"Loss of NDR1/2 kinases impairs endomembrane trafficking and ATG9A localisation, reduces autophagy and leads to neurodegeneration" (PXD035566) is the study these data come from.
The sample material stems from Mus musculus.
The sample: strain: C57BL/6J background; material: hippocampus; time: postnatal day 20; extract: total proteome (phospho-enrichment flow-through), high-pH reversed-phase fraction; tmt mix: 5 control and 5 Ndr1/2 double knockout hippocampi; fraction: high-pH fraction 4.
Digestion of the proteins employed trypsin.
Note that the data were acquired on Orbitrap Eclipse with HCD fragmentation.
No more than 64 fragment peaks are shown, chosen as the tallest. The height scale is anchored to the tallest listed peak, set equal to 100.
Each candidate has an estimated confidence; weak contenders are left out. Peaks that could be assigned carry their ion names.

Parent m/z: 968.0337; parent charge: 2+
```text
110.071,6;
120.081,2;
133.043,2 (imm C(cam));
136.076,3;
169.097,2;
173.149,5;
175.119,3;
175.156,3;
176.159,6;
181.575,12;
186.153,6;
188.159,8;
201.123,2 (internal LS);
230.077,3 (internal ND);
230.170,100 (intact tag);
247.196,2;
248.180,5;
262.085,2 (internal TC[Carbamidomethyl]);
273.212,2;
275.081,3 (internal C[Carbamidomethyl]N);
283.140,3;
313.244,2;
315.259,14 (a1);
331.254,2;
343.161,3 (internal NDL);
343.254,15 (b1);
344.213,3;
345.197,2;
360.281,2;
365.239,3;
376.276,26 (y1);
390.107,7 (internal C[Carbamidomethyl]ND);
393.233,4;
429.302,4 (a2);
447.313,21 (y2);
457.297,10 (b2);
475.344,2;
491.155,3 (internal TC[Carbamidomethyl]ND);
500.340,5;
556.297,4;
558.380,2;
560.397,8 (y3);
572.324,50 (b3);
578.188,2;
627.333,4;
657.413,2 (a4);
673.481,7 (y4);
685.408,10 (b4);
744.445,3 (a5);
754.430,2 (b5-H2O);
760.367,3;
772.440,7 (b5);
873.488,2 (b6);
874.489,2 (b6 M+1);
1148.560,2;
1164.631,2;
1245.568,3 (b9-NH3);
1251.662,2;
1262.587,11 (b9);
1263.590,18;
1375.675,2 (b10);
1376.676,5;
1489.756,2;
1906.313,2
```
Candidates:
#1 [TMT6plex]-LNDLSTC[Carbamidomethyl]NDLIAK[TMT6plex] [99%]
Theoretical neutral mass: 1934.0549 Da
Precursor mass error: -1.0 ppm
Cleavages seen: 10 of 12
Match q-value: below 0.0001
Protein match: Oxysterol-binding protein 2 (Osbp2, Q5QNQ6)
Protein positions: 311-323